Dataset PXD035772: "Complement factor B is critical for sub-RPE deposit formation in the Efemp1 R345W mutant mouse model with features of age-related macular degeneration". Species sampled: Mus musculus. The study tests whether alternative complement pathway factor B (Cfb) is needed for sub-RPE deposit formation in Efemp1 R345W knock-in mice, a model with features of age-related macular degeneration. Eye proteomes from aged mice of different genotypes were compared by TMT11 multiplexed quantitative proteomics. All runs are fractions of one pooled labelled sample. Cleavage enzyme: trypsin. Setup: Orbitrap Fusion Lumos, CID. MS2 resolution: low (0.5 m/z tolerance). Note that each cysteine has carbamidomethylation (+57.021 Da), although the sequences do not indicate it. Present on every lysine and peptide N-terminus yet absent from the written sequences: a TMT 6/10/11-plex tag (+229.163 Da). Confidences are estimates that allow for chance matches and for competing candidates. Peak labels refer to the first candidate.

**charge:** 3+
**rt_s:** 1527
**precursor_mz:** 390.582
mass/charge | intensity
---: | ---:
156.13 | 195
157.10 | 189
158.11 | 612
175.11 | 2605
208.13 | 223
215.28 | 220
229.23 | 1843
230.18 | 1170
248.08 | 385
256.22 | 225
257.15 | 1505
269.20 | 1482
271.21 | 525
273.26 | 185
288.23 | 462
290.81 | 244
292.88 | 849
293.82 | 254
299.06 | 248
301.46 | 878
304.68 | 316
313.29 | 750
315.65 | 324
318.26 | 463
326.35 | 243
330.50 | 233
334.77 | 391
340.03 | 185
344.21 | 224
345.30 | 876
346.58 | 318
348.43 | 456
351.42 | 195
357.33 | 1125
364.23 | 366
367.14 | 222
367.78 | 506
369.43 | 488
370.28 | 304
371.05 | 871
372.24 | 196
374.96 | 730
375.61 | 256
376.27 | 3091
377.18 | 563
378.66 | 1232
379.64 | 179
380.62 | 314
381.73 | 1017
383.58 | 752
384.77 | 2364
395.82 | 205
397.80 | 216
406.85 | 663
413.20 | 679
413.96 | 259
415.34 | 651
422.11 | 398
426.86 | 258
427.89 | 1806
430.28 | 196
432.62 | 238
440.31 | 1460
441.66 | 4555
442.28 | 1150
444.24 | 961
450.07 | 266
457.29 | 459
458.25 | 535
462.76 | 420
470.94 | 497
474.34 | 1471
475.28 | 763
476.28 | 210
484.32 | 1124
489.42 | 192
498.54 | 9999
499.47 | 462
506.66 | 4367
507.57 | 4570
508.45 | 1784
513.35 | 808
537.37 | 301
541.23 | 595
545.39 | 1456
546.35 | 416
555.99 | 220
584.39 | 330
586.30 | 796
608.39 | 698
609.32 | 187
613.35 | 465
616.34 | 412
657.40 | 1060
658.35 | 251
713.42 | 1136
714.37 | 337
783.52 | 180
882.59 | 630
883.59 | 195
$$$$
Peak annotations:
mz,ion
175.11,y1+ +R
288.23,y2+ +L
474.34,y4+ +SV
545.39,y5+ +A
616.34,y6+ +A
713.42,y7+ +P
357.33,y7++
457.29,b2+ +AR
783.52,b6+
882.59,b7+ +V
441.66,b7++
498.54,b8++ +L
271.21,y2-NH3+
440.31,b2-NH3+
537.37,b3-NH3+
229.23,b2++ or y4-NH3++
384.77,p-H2O+++
546.35,y5+ 13C
714.37,y7+ 13C
883.59,b7+ 13C
Candidate peptides: {"ARPAASVLR": "99%"}
Formula: C48[13C]4H93N16[15N]O13
Theoretical neutral mass: 1168.7243 Da
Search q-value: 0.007
Taxon: Mus musculus